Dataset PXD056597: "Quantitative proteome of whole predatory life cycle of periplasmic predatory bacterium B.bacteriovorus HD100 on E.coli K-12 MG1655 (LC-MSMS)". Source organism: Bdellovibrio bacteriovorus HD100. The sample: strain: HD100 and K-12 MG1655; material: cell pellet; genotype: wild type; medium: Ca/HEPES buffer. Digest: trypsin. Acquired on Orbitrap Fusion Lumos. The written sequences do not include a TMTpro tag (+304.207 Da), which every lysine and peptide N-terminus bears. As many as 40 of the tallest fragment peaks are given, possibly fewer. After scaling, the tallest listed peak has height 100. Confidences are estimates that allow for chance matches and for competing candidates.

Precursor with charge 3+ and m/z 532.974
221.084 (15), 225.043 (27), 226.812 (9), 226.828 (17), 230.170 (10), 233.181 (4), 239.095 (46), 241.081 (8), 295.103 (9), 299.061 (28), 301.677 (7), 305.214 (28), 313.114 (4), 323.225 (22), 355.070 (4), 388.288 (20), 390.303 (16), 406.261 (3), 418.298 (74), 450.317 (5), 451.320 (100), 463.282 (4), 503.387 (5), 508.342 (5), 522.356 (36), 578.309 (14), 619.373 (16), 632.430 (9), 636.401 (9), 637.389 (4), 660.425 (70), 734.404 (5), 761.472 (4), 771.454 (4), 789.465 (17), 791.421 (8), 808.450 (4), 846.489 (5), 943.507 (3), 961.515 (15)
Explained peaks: y1 (451.320); y2 (522.356); y3 (636.401); y5 (808.450); b1 (418.298); b3 (660.425); b4 (789.465); b5 (846.489); b6 (961.515); y3-17 (619.373); y4-17 (734.404); y5-17 (791.421); b4-18 (771.454); b6-18 (943.507); a1 (390.303); a2 (503.387); a3 (632.430); a4 (761.472); intact tag (305.214)
First choice: LLEEGDNAK
Reliability: low
Not ruled out: LIEEGDNAK - low
I/L variants: identical fragment masses.